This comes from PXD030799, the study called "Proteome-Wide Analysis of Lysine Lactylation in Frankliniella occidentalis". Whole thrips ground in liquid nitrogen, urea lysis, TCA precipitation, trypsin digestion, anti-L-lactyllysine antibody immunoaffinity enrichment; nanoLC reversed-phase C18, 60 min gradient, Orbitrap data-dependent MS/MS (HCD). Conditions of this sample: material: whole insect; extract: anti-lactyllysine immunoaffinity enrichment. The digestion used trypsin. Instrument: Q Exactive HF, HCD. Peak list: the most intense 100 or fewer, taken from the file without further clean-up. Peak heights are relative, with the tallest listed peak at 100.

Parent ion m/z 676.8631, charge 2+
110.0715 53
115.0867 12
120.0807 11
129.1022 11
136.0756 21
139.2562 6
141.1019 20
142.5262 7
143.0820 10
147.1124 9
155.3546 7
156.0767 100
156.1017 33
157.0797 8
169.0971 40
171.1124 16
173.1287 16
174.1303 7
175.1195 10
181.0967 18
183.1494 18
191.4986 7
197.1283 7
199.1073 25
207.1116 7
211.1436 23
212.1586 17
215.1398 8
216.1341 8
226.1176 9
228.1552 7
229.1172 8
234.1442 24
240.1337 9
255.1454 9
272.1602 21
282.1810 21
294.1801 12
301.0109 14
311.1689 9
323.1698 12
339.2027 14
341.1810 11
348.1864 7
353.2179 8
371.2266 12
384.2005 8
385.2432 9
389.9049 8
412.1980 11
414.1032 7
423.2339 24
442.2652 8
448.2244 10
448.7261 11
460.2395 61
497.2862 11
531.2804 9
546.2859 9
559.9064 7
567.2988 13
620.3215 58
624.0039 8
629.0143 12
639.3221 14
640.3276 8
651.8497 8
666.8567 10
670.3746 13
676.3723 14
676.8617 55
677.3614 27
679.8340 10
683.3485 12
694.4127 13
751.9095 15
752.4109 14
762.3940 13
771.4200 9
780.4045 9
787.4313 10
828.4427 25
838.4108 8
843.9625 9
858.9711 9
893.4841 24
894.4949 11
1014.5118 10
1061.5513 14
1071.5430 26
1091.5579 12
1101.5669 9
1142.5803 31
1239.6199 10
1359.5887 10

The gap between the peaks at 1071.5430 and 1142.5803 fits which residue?
Measured gap 71.0373 versus residue mass 71.0371: a match to alanine (A).

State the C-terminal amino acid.
Lysine, symbol K.

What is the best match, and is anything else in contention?
LPAGWGTPIPESK
Assignment confidence: 99%

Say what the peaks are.
y1 at 147.1124 | y2 at 234.1442 | y4 at 460.2395 | y6 at 670.3746 | y7 at 771.4200 | y8 at 828.4427 | y10 at 1071.5430 | y11 at 1142.5803 | y12^2 at 620.3215 | b2 at 211.1436 | b3 at 282.1810 | b4 at 339.2027 | b7 at 683.3485 | b8 at 780.4045 | b9 at 893.4841 | y1-H2O at 129.1022 | y2-H2O at 216.1341 | b8-H2O at 762.3940 | b11-H2O at 1101.5669 | a2 at 183.1494 | a8 at 752.4109 | p^2 at 676.8617 | PAG internal at 226.1176 | PAGW internal at 412.1980 | p^2+i at 677.3614 | b9+i at 894.4949

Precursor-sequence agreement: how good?
Error in ppm: -1.4 (calculated m/z 676.8641).

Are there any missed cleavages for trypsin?
None.

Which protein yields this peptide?
Vitellogenin-A1-like (LOC127748945, A0A9C6WWE8, Frankliniella occidentalis), residues 80 to 92.

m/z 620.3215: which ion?
The m/z 620.3215 peak is y12^2, meaning the last 12 residues (PAGWGTPIPESK), charge 2+.